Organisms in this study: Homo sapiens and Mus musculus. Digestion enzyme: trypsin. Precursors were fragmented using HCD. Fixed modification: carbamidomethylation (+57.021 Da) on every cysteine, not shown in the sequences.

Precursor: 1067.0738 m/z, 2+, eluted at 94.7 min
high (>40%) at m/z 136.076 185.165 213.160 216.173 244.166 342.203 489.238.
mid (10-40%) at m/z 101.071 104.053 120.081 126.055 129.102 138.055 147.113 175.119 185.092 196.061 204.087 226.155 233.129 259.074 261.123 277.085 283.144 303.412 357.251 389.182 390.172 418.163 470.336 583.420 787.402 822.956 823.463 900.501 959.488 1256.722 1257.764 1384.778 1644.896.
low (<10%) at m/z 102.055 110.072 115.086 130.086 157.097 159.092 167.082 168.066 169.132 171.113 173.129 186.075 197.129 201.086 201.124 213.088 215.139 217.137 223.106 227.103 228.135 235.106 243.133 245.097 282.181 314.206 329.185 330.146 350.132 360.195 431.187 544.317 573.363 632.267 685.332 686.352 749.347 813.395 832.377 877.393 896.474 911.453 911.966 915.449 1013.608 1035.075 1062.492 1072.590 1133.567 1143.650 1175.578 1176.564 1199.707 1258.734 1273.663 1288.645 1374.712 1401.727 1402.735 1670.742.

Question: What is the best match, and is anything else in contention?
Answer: VLEM[+15.9949]PYQGGELSMVILLPK (prob. 99%)

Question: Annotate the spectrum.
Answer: 101.071 [imm. Q], 102.055 [imm. E], 104.053 [imm. M], 129.102 [y1-H2O], 130.086 [y1-NH3], 136.076 [imm. Y], 147.113 [y1], 173.129 [int LS-CO], 185.165 [a2], 201.124 [int LS], 213.160 [b2], 215.139 [int LE-CO], 226.155 [y2-H2O], 233.129 [int PY-CO], 243.133 [int LE], 244.166 [y2], 245.097 [int M[+15.9949]P], 259.074 [int EM[+15.9949]-H2O], 261.123 [int PY], 277.085 [int EM[+15.9949]], 314.206 [a3], 342.203 [b3], 357.251 [y3], 389.182 [int PYQ], 390.172 [int LEM[+15.9949]], 470.336 [y4], 489.238 [b4], 583.420 [y5], 632.267 [int PYQGGE], 749.347 [b6], 822.956 [y15(2+)], 823.463 [y15(2+) isotope], 896.474 [y16(2+)], 1035.075 [prec-CH4SO(2+)], 1199.707 [y11], 1256.722 [y12], 1384.778 [y13], 1644.896 [y15]

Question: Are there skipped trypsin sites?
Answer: Zero.

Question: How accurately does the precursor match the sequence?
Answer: From the calculated m/z, 1067.0703, an error of +3.2 ppm follows.